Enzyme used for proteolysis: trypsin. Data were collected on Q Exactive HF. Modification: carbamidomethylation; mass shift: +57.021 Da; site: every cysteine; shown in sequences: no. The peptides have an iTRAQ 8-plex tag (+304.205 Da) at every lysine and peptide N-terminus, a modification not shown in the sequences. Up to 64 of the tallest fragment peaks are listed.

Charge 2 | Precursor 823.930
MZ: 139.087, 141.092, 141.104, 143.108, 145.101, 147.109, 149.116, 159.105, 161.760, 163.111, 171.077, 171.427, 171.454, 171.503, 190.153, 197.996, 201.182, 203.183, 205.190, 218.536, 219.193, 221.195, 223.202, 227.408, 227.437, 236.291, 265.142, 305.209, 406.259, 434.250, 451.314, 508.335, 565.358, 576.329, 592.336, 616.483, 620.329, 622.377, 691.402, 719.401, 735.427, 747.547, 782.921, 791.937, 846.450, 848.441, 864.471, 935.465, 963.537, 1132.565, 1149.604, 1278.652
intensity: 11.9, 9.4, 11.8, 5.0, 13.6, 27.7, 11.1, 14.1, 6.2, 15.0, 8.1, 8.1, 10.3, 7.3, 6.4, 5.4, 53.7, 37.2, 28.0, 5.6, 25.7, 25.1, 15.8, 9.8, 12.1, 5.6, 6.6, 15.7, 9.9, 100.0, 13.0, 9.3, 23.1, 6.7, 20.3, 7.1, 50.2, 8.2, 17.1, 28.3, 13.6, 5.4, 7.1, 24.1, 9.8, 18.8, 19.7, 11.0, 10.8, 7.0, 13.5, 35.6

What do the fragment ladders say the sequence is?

The neutral mass calculated from the precursor m/z 823.930 and charge 2+ is 1645.845 Da.

y ladder from the C-terminus, baseline water + proton = 19.018:
y1 451.314: +432.296 = K(+304.21)
y2 508.335: +57.021 = G
y3 565.358: +57.023 = G
Remainder from the last y ion to MH+: 1081.49 = an open gap

b series, read from the N-terminus, starting from a proton (1.007):
b1 434.250: +433.243 = E with the terminal +304.21
b2 620.329: +186.079 = W
b3 719.401: +99.072 = V
b4 848.441: +129.040 = E
b5 935.465: +87.024 = S

Given the precursor mass, the b ion at 935.465 and the y ion at 565.358 break bonds that are 147.04 apart: M(+15.99)

So the match is EWVESM[+15.9949]GGK, and its mass works out to 1645.860 Da.

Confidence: near certain, 99%
Matched peaks: 305.209: intact tag, 406.259: a1, 434.250: b1, 451.314: y1, 508.335: y2, 565.358: y3, 592.336: a2, 620.329: b2, 691.402: a3, 719.401: b3, 735.427: y5-CH4SO, 848.441: b4, 935.465: b5, 963.537: y7-CH4SO, 1149.604: y8-CH4SO